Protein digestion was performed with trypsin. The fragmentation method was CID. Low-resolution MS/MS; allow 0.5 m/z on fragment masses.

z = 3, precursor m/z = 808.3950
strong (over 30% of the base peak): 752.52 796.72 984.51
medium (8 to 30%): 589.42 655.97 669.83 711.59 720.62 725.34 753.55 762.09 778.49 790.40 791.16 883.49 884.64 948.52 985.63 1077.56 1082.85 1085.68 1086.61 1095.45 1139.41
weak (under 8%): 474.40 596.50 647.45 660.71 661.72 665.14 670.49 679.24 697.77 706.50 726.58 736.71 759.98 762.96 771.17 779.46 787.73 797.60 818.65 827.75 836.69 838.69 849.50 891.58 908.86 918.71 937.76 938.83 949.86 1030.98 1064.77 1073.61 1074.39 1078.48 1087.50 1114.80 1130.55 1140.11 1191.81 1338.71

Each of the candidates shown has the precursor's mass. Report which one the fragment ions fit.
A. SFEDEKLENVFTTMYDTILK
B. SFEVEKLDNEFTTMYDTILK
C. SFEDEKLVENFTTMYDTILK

Choice C, SFEDEKLVENFTTMYDTILK.

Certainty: 99%
Peak annotations:
mz,ion
474.40,y4
589.42,y5
596.50,b10++
669.83,b11++
711.59,b12-H2O++
720.62,b12++
752.52,y6
753.55,y6 M+1
762.09,b13-H2O++
849.50,b7
883.49,y7
884.64,y7 M+1
948.52,b8
984.51,y8
985.63,y8 M+1
1077.56,b9
1078.48,b9 M+1
1082.85,b18++
1085.68,y9
1086.61,y9 M+1
1095.45,y18++
1139.41,b19++
1338.71,b11